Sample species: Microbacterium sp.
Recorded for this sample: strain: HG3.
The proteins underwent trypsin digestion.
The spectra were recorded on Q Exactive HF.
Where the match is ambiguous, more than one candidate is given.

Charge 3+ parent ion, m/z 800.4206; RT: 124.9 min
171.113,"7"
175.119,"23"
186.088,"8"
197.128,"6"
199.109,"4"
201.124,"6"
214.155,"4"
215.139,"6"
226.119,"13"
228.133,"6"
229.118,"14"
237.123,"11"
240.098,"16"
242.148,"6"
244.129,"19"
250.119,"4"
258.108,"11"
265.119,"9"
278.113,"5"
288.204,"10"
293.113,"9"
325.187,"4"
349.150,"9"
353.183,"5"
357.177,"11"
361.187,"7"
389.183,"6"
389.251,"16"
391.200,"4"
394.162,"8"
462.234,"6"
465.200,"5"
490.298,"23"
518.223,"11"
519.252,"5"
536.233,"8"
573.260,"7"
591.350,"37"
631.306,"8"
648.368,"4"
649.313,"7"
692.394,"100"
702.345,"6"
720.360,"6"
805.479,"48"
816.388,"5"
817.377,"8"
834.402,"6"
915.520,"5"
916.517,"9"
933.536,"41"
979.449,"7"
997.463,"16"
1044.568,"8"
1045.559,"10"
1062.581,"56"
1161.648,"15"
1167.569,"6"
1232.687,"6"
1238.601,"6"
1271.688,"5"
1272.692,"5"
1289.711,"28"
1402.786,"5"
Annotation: internal-LG (171.113) | y1 (175.119) | internal-AN (186.088) | internal-LT-H2O (197.128) | internal-VE-CO (201.124) | internal-QL-CO (214.155) | internal-LT (215.139) | b3-H2O (226.119) | internal-GAV (228.133) | internal-VE (229.118) | internal-TY-CO (237.123) | internal-EQ-H2O (240.098) | internal-QL (242.148) | b3 (244.129) | internal-NY-CO (250.119) | internal-EQ (258.108) | internal-TY (265.119) | internal-NY (278.113) | y2 (288.204) | internal-YE (293.113) | internal-ANY (349.150) | internal-VEQ (357.177) | b4-H2O (389.183) | y3 (389.251) | internal-NYL (391.200) | internal-TYE (394.162) | internal-IANY (462.234) | internal-ATYE (465.200) | y4 (490.298) | b5-H2O (518.223) | b5 (536.233) | y5 (591.350) | b6-H2O (631.306) | b6 (649.313) | y6 (692.394) | b7-H2O (702.345) | b7 (720.360) | y7 (805.479) | b8-H2O (816.388) | b8-NH3 (817.377) | b8 (834.402) | y8-H2O (915.520) | y8-NH3 (916.517) | y8 (933.536) | b9-H2O (979.449) | b9 (997.463) | y9-H2O (1044.568) | y9-NH3 (1045.559) | y9 (1062.581) | y10 (1161.648) | b11 (1167.569) | y11 (1232.687) | b12 (1238.601) | y12-H2O (1271.688) | y12-NH3 (1272.692) | y12 (1289.711) | y13 (1402.786)
Matches:
1. AATYEIANYLGAVEQLTTTTLR - 99%
Modified residues: none
Theoretical neutral mass: 2398.2380 Da
Share of listed intensity explained: 95%
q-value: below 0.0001
Measured neutral mass: 2398.240 Da